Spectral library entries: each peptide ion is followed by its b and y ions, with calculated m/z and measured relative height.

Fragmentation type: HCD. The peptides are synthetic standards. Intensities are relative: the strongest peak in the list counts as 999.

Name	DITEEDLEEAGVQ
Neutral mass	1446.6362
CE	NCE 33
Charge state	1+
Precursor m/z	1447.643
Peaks
147.08 261 = y1
229.12 330 = b2
246.14 107 = y2
303.17 55 = y3
330.17 291 = b3
374.20 90 = y4
459.21 410 = b4
503.25 45 = y5
588.25 731 = b5
632.29 37 = y6
703.28 999 = b6
816.36 498 = b7
945.40 289 = b8
1074.45 148 = b9
1145.48 69 = b10
1202.51 47 = b11

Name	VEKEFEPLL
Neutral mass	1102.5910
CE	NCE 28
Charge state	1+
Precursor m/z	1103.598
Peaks
229.12 34 = b2
245.19 38 = y2
342.24 247 = y3
357.21 77 = b3
471.28 57 = y4
486.26 199 = b4
633.32 206 = b5
762.37 999 = b6
859.42 60 = b7
875.49 122 = y7
972.50 218 = b8

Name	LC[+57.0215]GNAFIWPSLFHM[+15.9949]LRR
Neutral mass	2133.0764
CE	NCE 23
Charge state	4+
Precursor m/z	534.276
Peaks
175.12 9 = y1
274.12 16 = b2
391.55 196 = y9³⁺
438.24 9 = y6²⁺
445.19 9 = b4
453.58 109 = y10³⁺
491.27 6 = y11³⁺
494.78 12 = y7²⁺
516.22 82 = b5
538.30 54 = y8²⁺
586.82 999 = y9²⁺
663.29 127 = b6
674.34 8 = y16³⁺
679.86 354 = y10²⁺
728.40 8 = y5
736.40 152 = y11²⁺
776.38 153 = b7
962.46 14 = b8

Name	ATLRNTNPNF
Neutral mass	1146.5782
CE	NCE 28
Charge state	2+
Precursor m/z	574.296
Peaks
166.09 59 = y1
173.09 32 = b2
280.13 48 = y2
329.19 4 = b6²⁺
377.18 520 = y3
386.21 122 = b7²⁺
434.74 88 = b8²⁺
442.28 21 = b4
491.22 19 = y4
491.76 56 = b9²⁺
556.32 20 = b5
657.37 64 = b6
771.41 999 = b7
862.42 11 = y7
868.46 4 = b8
975.50 17 = y8
982.51 53 = b9

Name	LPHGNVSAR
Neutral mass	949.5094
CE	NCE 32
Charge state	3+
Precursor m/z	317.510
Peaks
175.12 821 = y1
246.16 329 = y2
333.19 813 = y3
370.69 562 = y7²⁺
432.26 115 = y4
519.27 149 = b5
546.30 193 = y5
603.32 999 = y6
740.38 157 = y7

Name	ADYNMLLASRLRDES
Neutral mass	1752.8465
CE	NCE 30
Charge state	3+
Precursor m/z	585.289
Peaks
106.05 5 = y1
187.07 210 = b2
350.13 36 = b3
388.21 5 = y6²⁺
431.72 28 = y7²⁺
464.18 31 = b4
467.24 123 = y8²⁺
506.22 4 = y4
523.78 334 = y9²⁺
568.28 5 = b10²⁺
580.33 532 = y10²⁺
595.22 15 = b5
619.30 10 = y5
645.85 644 = y11²⁺
702.87 938 = y12²⁺
702.87 938 = b12²⁺
760.39 4 = b13²⁺
775.41 22 = y6
784.40 999 = y13²⁺
824.91 31 = b14²⁺
841.91 387 = y14²⁺

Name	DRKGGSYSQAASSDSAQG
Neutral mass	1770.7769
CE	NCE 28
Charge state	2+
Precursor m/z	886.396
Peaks
204.10 456 = y2
561.27 169 = b11²⁺
705.82 545 = b14²⁺
722.30 173 = y8
749.33 372 = b15²⁺
784.85 345 = b16²⁺
828.88 181 = y17²⁺
848.88 999 = b17²⁺
979.46 429 = b9
1050.50 557 = b10
1121.53 739 = b11
1208.57 306 = b12
1410.62 280 = b14
1568.69 234 = b16

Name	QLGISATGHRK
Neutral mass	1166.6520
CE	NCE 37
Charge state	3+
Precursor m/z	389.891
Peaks
147.11 63 = y1
220.64 174 = y3²⁺
242.15 50 = b2
249.15 218 = y4²⁺
299.17 22 = b3
299.67 454 = y5²⁺
303.21 193 = y2
335.19 171 = y6²⁺
378.71 352 = y7²⁺
440.27 288 = y3
463.76 66 = y9²⁺
497.29 999 = y4
499.29 24 = b5
598.34 971 = y5
669.38 294 = y6
671.37 10 = b7
756.41 801 = y7
869.50 8 = y8
926.52 12 = y9

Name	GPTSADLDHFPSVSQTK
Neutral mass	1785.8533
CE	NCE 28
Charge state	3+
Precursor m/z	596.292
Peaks
147.11 259 = y1
155.08 413 = b2
248.16 61 = y2
256.13 252 = b3
343.16 59 = b4
373.71 308 = y7²⁺
414.20 66 = b5
447.24 48 = y8²⁺
447.70 64 = b9²⁺
463.25 108 = y4
515.77 102 = y9²⁺
521.24 93 = b10²⁺
562.32 34 = y5
573.28 102 = y10²⁺
629.82 131 = y11²⁺
649.35 88 = y6
687.34 362 = y12²⁺
722.86 453 = y13²⁺
746.40 847 = y7
766.37 999 = y14²⁺
816.90 966 = y15²⁺
865.42 53 = y16²⁺
893.47 114 = y8
1041.46 50 = b10

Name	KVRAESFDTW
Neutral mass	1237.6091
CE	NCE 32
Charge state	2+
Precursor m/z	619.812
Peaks
205.10 549 = y1
228.17 5 = b2
306.14 402 = y2
336.20 22 = b6²⁺
384.27 48 = b3
409.73 70 = b7²⁺
455.31 19 = b4
467.24 393 = b8²⁺
517.77 254 = b9²⁺
584.35 110 = b5
671.38 74 = b6
818.45 187 = b7
933.48 999 = b8
1011.45 48 = y8
1034.53 275 = b9
1110.52 32 = y9